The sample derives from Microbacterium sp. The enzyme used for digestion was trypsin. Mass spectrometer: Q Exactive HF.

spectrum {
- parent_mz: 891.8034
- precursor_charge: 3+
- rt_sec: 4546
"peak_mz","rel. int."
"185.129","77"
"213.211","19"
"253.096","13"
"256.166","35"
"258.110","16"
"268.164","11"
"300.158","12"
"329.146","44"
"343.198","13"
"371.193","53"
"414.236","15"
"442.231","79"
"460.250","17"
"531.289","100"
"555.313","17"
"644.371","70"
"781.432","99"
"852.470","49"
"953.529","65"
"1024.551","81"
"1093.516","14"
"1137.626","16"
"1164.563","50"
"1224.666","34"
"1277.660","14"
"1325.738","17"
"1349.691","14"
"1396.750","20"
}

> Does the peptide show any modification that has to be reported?
None to report.

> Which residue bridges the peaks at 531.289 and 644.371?
The gap amounts to 113.082; the matching residue is leucine or isoleucine (L/I) at residue mass 113.084.

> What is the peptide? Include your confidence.
1. AIADAIAQHDSALATSLATAHIAGVER: firm

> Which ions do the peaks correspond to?
460.250 y4, 531.289 y5, 644.371 y6, 781.432 y7, 852.470 y8, 953.529 y9, 1024.551 y10, 1137.626 y11, 1224.666 y12, 1325.738 y13, 1396.750 y14, 185.129 b2, 256.166 b3, 371.193 b4, 442.231 b5, 555.313 b6, 1093.516 b11, 1164.563 b12, 1277.660 b13, 343.198 a4, 414.236 a5, 253.096 int. HD, 258.110 int. ADA, 300.158 int. IAD

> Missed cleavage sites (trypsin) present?
The peptide contains none.